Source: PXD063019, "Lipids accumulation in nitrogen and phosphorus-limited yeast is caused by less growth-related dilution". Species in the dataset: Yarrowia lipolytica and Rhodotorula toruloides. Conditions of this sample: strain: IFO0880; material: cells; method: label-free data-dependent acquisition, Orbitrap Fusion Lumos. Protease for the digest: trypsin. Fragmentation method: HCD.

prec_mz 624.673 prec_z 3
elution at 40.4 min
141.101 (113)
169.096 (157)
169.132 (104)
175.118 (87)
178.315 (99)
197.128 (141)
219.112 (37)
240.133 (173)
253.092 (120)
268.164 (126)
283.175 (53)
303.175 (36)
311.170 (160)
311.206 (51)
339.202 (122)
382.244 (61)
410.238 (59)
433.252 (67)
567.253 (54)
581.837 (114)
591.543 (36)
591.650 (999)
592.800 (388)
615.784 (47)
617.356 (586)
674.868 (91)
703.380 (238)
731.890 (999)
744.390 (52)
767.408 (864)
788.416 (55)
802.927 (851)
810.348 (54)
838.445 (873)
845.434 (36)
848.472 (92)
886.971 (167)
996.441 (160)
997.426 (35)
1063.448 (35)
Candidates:
  VPAAAGGDAPSLPPRPTAAR (confidence 0.99)
Modified residues: none
Chemical formula: C81H134N26O25
Share of listed intensity explained: 85%
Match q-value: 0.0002
Observed mass: 1870.997 Da
Peak labels:
y1 175.118
y8^2 433.252
y11^2 581.837
y12^2 617.356
y13^2 674.868
y14^2 703.380
y15^2 731.890
y16^2 767.408
y17^2 802.927
y18^2 838.445
y19^2 886.971
y19^3 591.650
b2 197.128
b3 268.164
b4 339.202
b5 410.238
y8-NH3 848.472
a2 169.132
a4 311.206
a5 382.244
int(PA-CO) 141.101
int(PA) 169.096
int(PAA) 240.133
int(PAAA) 311.170